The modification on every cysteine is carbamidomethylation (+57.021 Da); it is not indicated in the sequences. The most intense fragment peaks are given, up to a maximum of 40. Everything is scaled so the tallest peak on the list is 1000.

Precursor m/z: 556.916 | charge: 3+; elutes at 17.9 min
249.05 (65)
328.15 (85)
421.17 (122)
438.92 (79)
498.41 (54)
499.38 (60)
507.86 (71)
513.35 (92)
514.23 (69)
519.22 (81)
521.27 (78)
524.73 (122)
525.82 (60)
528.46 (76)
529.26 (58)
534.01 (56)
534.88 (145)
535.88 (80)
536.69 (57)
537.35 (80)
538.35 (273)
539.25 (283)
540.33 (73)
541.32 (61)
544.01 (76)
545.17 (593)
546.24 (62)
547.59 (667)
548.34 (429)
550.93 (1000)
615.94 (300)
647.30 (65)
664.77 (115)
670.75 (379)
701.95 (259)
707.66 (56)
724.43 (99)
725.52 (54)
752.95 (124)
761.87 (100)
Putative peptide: EHGDPQEGLHDHLGQ
Estimated probability: 60%
Could also be: n/a
Neutral mass: 1667.726 Da
Annotation: 615.94 is y11(2+), 701.95 is y13(2+), 249.05 is b2-H2O, 421.17 is b4-H2O, 647.30 is b6-NH3, 724.43 is b13-H2O(2+), 752.95 is b14-H2O(2+)

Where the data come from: Recorded for this sample: run type: standard; material: synthetic tryptic peptide pool. Fragmentation by CID; spectra measured on Orbitrap Fusion ETD. Low-resolution MS/MS; allow 0.5 m/z on fragment masses. The sample consists of synthetic peptides.